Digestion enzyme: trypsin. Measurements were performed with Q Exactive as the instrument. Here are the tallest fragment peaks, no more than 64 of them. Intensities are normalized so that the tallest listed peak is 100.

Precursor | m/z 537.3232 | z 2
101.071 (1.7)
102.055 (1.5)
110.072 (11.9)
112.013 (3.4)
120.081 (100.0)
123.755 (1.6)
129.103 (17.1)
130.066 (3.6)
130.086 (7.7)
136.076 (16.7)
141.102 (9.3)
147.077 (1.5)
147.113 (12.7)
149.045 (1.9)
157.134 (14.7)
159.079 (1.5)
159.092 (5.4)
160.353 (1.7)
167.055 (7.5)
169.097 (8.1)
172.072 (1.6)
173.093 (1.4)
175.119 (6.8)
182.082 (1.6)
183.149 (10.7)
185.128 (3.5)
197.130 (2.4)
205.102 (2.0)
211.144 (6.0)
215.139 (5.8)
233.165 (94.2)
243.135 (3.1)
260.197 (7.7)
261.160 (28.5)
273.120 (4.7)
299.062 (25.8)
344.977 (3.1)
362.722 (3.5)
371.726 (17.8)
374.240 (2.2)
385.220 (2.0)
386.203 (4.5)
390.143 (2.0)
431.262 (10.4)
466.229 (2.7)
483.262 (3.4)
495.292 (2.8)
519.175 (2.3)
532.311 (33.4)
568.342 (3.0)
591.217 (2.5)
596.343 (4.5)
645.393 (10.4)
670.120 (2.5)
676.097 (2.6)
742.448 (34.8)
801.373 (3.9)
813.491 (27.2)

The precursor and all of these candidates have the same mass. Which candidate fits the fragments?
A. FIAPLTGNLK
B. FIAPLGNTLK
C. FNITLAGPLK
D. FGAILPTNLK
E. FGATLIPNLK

Pick A, FIAPLTGNLK. Matched fragment ions of the b and y series: 10 for A, 8 for B, 2 for C, 3 for D and 3 for E.

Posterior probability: 99%
Fragment annotation:
- 147.113: y(1)+
- 260.197: y(2)+
- 374.240: y(3)+
- 431.262: y(4)+
- 532.311: y(5)+
- 645.393: y(6)+
- 742.448: y(7)+
- 371.726: y(7)++
- 813.491: y(8)+
- 261.160: b(2)+
- 129.103: y(1)-H2O+
- 130.086: y(1)-NH3+
- 362.722: y(7)-H2O++
- 233.165: a(2)+
- 141.102: AP-CO internal
- 157.134: IA-CO internal
- 169.097: AP internal
- 172.072: GN internal
- 183.149: PL-CO internal
- 185.128: IA internal
- 197.130: LT-H2O internal
- 211.144: PL internal
- 215.139: LT internal
- 273.120: TGN internal
- 386.203: LTGN internal
- 596.343: PLTGNL internal
- 120.081: Imm-F